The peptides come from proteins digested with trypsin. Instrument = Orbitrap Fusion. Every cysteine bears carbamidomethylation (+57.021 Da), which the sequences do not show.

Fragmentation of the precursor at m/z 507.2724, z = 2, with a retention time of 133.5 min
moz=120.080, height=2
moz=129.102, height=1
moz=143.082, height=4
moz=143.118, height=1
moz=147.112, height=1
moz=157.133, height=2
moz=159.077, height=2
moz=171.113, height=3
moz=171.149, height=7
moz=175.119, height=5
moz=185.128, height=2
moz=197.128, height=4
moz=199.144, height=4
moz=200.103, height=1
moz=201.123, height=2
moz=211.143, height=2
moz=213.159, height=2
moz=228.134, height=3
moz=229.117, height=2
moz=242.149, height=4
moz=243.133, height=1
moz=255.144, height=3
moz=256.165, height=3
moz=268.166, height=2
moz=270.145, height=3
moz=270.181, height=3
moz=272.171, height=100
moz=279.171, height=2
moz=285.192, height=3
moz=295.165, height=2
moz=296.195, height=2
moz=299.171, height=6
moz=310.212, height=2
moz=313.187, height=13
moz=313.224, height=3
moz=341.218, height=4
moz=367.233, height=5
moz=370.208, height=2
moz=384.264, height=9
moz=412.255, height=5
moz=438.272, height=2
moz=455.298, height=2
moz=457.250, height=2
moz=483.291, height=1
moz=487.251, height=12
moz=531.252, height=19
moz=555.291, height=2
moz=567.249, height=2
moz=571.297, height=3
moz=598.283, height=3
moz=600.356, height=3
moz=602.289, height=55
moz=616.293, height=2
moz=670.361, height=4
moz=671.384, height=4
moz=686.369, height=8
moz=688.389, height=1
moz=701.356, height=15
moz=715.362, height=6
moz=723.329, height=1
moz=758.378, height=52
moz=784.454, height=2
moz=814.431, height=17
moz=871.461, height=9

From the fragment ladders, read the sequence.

Precursor: m/z 507.2724; charge: 2+; neutral mass: 1012.530 Da.

y ladder, starting at 19.018 for water plus a proton, read from the C-terminus:
y1 175.119: +156.101 = R
y2 272.171: +97.052 = P
y ion 531.252: +259.081 = a gap that could be C(+57.02) + V, or M + Q
y ion 602.289: +71.037 = A
y ion 701.356: +99.067 = V
y ion 758.378: +57.022 = G
y ion 871.461: +113.083 = L/I
What is left from the last y ion to MH+: 142.08 = a mass that would fit A + A

b ions in order from the N-terminus, measured from a proton (1.007):
b2 143.082: +142.075 = a mass that would fit A + A
b3 256.165: +113.083 = L/I
b4 313.187: +57.022 = G
b5 412.255: +99.068 = V
b6 483.291: +71.036 = A

Sequence with mass gaps: [142.075]LGVA[259.081]PR. L is written for L/I.

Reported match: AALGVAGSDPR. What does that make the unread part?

Gap 142.075 -> AA (142.074)
Gap 259.081 -> GSD (259.080)
The whole peptide comes to 1012.530 Da, against 1012.530 measured.

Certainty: 99%
Peaks accounted for: [(143.082, "b2"), (143.118, "internal LG-CO"), (157.133, "internal AL-CO"), (171.113, "internal LG"), (175.119, "y1"), (185.128, "internal AL"), (228.134, "internal GVA"), (242.149, "internal ALG"), (255.144, "y2-NH3"), (256.165, "b3"), (270.181, "internal LGV"), (272.171, "y2"), (285.192, "a4"), (313.187, "b4"), (341.218, "internal ALGV"), (412.255, "b5"), (455.298, "a6"), (483.291, "b6"), (531.252, "y5"), (602.289, "y6"), (701.356, "y7"), (758.378, "y8"), (871.461, "y9")]